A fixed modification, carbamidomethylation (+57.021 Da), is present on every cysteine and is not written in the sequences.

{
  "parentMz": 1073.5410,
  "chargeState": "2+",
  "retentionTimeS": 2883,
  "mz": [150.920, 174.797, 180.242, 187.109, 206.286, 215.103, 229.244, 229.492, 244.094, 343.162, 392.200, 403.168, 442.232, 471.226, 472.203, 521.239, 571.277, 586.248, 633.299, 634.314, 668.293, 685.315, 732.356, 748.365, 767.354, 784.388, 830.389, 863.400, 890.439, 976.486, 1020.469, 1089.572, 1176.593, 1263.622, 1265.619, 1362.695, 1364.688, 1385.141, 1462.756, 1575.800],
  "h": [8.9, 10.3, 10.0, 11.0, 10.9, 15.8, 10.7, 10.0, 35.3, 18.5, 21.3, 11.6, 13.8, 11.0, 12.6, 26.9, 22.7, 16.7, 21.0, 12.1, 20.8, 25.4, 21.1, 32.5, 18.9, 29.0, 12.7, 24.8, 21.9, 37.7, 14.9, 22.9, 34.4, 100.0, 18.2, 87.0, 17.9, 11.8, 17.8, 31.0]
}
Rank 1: VDLNENVVSSILDNIENMK (confidence 99%)
Modified residues: none
Precursor error: +2.4 ppm
Bond coverage: 14 of 18
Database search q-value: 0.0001
Observed mass: 2145.067 Da
Order not shown by the fragments: V1-D2, L3-N4, N17-K19
Fragment assignments: [(1263.622, "y11"), (1362.695, "y12"), (976.486, "y8"), (244.094, "internal NE"), (1176.593, "y10"), (748.365, "y6"), (1575.800, "y14"), (784.388, "b7"), (521.239, "y4"), (685.315, "b6"), (863.400, "y7"), (1089.572, "y9"), (571.277, "b5"), (392.200, "y3"), (668.293, "b6-17"), (767.354, "b7-17"), (343.162, "internal DLN"), (215.103, "b2"), (442.232, "b4"), (472.203, "internal DLNE"), (634.314, "y5"), (187.109, "a2")]

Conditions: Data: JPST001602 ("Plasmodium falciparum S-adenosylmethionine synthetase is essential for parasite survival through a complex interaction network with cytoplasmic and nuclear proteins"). Biotin labelling (50 µM); streptavidin bead enrichment; SP3 tryptic digestion; nanoLC on HSS-T3 C18 with a 40-min gradient; Orbitrap Exploris 480 positive-mode DDA Top10; label-free quantification in MaxQuant; three technical replicates. The enzyme used for digestion was trypsin. Fragmentation technique: HCD.